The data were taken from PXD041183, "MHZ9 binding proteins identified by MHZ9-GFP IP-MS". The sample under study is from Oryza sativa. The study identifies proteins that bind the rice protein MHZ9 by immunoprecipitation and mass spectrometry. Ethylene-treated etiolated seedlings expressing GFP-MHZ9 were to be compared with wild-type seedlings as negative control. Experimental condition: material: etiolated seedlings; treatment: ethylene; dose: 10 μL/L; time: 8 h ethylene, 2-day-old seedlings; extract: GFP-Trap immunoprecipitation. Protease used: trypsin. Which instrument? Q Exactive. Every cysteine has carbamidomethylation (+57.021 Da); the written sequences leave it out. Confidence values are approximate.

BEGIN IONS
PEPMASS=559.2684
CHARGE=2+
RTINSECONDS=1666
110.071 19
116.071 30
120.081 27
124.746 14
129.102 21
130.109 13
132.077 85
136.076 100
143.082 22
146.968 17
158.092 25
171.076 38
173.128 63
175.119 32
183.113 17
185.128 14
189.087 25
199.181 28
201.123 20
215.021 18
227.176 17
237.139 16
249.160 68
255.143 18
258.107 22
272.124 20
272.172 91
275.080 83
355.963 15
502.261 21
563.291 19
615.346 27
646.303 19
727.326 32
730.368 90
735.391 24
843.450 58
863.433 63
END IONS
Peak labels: 175.119: y1, 272.172: y2, 502.261: y4, 615.346: y5, 730.368: y6, 843.450: y7, 275.080: b2, 158.092: y1-NH3, 255.143: y2-NH3
Candidate: NCIDITEPR
Assignment confidence: 99%
Could also be: none
Formula: C45H76N14O17S
Calculated monoisotopic mass: 1116.5234 Da
Precursor error: -1.0 ppm
Bond coverage: 6 of 8
Precursor neutral mass: 1116.522 Da
Order not fixed by the main ion series: N1-C2, T6-E7